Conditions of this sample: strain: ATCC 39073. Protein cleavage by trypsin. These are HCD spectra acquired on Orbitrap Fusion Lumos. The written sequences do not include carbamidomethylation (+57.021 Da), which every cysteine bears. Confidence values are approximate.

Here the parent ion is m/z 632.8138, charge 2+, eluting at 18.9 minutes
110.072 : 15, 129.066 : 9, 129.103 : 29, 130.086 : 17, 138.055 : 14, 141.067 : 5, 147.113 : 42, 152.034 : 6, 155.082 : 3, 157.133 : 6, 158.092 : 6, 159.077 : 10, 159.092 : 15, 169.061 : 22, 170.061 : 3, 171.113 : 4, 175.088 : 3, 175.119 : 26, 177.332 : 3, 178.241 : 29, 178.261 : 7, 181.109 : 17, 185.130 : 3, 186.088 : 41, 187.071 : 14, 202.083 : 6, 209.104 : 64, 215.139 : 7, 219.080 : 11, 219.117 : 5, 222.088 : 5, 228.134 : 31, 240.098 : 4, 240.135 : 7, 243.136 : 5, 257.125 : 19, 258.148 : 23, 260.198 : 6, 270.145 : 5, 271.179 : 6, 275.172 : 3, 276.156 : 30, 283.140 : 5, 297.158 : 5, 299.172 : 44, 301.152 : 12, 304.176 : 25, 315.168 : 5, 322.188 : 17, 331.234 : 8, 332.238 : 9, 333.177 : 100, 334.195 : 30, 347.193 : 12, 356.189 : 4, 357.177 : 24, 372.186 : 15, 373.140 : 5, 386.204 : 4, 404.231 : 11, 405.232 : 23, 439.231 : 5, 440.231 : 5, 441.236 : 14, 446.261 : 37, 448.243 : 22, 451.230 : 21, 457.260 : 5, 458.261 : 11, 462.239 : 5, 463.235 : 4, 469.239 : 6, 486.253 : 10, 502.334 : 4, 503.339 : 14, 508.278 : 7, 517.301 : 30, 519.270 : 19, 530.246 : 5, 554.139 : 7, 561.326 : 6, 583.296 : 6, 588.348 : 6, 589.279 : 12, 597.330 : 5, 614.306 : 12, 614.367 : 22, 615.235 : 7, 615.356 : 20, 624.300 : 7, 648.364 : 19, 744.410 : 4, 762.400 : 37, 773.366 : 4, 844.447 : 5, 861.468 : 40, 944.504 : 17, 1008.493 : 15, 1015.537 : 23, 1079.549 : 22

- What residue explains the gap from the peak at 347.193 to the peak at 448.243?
  The separation is 101.050, consistent with threonine (T) at residue mass 101.048.

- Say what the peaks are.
  147.113 = y1 +K, 276.156 = y2 +E, 347.193 = y3 +A, 448.243 = y4 +T, 561.326 = y5 +I, 762.400 = y7 +NS, 861.468 = y8 +V, 1079.549 = y10 +AM[+15.9949], 186.088 = b2 +GQ, 257.125 = b3 +A, 129.103 = y1-18, 130.086 = y1-17, 258.148 = y2-18, 844.447 = y8-17, 944.504 = y9-64, 1015.537 = y10-64, 169.061 = b2-17, 240.098 = b3-17, 439.231 = b5-64, 158.092 = a2, 624.300 = parent-17^2, 283.140 = int VNS-18, 297.158 = int NSI-18, 301.152 = int VNS, 315.168 = int NSI

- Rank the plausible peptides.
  {"GQAM[+15.9949]VNSITAEK": "99%"}

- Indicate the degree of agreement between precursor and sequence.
  theoretical_mz=632.8137; error=+0.1 ppm.